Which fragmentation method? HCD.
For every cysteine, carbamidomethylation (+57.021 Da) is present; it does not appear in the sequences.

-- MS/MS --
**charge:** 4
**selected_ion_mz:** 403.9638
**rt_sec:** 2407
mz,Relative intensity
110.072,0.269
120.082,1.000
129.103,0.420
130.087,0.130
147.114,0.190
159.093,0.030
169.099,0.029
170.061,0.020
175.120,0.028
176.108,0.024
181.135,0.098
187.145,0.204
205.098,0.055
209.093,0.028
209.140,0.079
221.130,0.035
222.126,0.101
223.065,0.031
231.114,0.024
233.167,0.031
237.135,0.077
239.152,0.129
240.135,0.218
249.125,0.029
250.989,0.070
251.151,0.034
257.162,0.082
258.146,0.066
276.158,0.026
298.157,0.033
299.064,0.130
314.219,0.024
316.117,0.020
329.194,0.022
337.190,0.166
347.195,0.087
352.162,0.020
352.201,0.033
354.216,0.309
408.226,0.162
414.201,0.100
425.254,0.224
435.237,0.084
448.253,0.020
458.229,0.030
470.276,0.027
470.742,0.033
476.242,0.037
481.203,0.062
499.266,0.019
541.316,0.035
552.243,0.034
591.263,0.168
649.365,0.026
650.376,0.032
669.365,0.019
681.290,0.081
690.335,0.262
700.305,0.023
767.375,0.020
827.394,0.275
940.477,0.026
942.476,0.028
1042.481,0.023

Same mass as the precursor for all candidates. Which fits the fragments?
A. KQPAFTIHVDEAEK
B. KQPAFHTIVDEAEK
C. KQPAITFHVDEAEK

A (KQPAFTIHVDEAEK).

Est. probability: 99%
Fragment ions: 110.072 immonium H | 120.082 immonium F | 129.103 y1-H2O | 130.087 y1-NH3 | 147.114 y1 | 169.099 b3-NH3²⁺ | 209.140 internal-HV-CO | 221.130 internal-FT-CO | 231.114 internal-FT-H2O | 237.135 internal-HV | 239.152 b2-H2O | 240.135 b2-NH3 | 249.125 internal-FT | 251.151 internal-IH | 257.162 b2 | 258.146 y2-H2O | 276.158 y2 | 316.117 internal-DEA | 337.190 b6²⁺ | 347.195 y3 | 352.162 internal-HVD | 352.201 internal-TIH | 354.216 b3 | 408.226 b4-NH3 | 414.201 y7²⁺ | 425.254 b4 | 458.229 y4-H2O | 470.742 y8²⁺ | 476.242 y4 | 499.266 internal-FTIH | 591.263 y5 | 690.335 y6 | 827.394 y7 | 940.477 y8